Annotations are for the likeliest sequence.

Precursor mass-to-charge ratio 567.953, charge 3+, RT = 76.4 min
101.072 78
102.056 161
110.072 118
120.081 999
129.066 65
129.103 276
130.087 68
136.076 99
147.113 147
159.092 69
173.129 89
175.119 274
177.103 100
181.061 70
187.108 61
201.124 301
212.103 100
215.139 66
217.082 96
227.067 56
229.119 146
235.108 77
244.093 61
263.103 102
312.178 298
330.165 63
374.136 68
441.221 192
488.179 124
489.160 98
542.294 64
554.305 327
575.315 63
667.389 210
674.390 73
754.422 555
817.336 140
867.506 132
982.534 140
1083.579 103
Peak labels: 175.119 y1 +R, 312.178 y2 +H, 441.221 y3 +E, 554.305 y4 +L, 667.389 y5 +L, 754.422 y6 +S, 867.506 y7 +I, 982.534 y8 +D, 1083.579 y9 +T, 542.294 y9(2+), 244.093 b2 +QD, 227.067 b2-17, 374.136 b3-17, 488.179 b4-18, 489.160 b4-17, 817.336 b7-18, 101.072 a1, 173.129 internal IS-28, 201.124 internal IS, 215.139 internal IT, 217.082 internal TD, 229.119 internal N(deam)I, 235.108 internal DF-28, 263.103 internal DF, 330.165 internal N(deam)IT, 102.056 immonium E, 110.072 immonium H, 120.081 immonium F
Hits:
- QDFN(deam)ITDISLLEHR (confidence 98%)
Theoretical neutral mass: 1700.8370 Da
Share of listed intensity explained: 81%
Bonds covered: 10 of 13
Organism: Homo sapiens
Stretches of unproven order: Q1-D2, F3-I5

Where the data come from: The sample was prepared from Homo sapiens. Sample conditions: material: kidney tissue; method: LC-MS/MS, Q Exactive HF. The proteins underwent trypsin digestion. These are HCD spectra.